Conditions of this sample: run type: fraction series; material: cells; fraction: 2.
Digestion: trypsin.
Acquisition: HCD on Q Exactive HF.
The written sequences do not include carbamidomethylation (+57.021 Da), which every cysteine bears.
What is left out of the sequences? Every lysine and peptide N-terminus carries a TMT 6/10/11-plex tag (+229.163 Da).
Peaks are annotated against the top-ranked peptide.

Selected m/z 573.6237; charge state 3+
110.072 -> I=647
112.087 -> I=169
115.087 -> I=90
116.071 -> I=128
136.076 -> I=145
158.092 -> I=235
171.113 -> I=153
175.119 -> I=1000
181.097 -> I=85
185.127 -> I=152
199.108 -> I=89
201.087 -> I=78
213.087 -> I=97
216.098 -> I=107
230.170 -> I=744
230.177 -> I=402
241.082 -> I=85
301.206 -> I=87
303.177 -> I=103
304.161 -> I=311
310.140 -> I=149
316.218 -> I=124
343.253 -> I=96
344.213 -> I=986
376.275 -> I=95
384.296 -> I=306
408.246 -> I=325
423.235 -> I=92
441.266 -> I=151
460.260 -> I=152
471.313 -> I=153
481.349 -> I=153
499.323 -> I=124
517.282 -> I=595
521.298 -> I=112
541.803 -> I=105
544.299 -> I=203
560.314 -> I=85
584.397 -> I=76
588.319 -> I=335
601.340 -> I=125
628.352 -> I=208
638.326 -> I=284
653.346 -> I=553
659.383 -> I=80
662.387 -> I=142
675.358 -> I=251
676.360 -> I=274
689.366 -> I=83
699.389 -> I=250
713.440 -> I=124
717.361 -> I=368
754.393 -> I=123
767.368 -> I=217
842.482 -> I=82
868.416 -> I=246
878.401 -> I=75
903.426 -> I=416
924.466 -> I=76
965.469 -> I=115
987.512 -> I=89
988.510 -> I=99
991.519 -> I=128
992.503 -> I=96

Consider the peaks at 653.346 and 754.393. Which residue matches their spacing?
It works out to 101.047, which fits threonine (T) (residue mass 101.048).

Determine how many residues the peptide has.
The peptide has 13 residues.

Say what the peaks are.
175.119 → y1
423.235 → y3
638.326 → y5
767.368 → y6
868.416 → y7
965.469 → y8
344.213 → b1
441.266 → b2
653.346 → b4
754.393 → b5
158.092 → y1-NH3
316.218 → a1
310.140 → internal PPD
112.087 → imm(R-NH3)
230.170 → whole tag

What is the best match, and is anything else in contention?
NPPDTPTESQFTR, confident

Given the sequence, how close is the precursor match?
Calc. m/z 573.6231, error +1.1 ppm.

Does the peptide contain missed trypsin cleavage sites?
The peptide contains none.

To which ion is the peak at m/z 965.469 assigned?
For m/z 965.469, the assignment is y8: the last 8 residues (PTESQFTR), charge 1+.

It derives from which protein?
Arginyl-tRNA--protein transferase 1 (ATE1, O95260), residues 305 to 317.